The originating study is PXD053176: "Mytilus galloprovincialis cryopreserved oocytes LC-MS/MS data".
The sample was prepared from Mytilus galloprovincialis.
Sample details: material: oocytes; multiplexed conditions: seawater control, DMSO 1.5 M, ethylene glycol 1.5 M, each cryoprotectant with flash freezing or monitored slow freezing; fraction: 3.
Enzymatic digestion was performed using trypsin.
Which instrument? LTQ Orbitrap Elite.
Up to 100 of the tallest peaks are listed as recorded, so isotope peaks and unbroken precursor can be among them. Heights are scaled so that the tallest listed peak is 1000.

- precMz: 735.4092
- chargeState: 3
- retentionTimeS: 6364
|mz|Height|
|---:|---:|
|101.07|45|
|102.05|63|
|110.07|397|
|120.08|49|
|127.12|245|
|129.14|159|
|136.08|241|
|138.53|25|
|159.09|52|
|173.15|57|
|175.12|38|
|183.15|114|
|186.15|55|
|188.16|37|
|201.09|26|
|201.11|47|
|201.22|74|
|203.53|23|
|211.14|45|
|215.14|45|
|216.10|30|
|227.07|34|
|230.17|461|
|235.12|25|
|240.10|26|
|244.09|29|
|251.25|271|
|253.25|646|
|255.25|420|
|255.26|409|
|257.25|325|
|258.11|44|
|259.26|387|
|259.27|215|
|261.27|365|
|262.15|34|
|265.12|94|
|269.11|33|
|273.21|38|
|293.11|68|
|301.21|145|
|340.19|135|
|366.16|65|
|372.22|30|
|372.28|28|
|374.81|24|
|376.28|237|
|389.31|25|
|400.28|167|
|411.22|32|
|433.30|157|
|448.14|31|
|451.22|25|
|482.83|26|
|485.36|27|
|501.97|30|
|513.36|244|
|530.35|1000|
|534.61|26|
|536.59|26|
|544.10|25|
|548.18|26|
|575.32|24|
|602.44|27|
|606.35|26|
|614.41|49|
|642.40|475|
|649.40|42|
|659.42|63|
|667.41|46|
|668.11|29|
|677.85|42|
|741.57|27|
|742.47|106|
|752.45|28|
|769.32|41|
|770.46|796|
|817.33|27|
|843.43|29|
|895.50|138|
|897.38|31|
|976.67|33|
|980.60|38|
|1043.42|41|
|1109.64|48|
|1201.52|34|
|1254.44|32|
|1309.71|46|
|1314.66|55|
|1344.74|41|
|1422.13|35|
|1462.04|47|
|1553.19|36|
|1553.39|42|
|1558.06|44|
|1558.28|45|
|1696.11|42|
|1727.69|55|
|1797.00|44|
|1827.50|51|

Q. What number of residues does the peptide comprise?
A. Peptide length = 16 residues.

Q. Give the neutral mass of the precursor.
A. The calculation (m/z − 1.00728) × 3 returns 2203.206 Da.

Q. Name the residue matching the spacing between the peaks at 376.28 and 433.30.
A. The gap amounts to 57.02; the matching residue is glycine (G) at residue mass 57.02.

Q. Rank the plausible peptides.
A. [TMT6plex]-AVIEQPLEAEPMHPGK[TMT6plex]
Confidence: 99%
Other candidates: -

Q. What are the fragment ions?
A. y1 = 376.28, y2 = 433.30, y3 = 530.35, y4 = 667.41, y6 = 895.50, b1 = 301.21, b2 = 400.28, b3 = 513.36, b4 = 642.40, b5 = 770.46, b7 = 980.60, b8 = 1109.64, b10 = 1309.71, y4-H2O = 649.40, b5-H2O = 752.45, a1 = 273.21, a2 = 372.28, a3 = 485.36, a4 = 614.41, a5 = 742.47, internal PLE = 340.19, internal PMH = 366.16, internal PLEA = 411.22, immonium Q = 101.07, immonium E = 102.05, immonium H = 110.07, intact tag = 230.17, reporter ion = 127.12, reporter ion = 129.14

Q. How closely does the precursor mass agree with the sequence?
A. A theoretical m/z of 735.4098 puts the error at -0.9 ppm.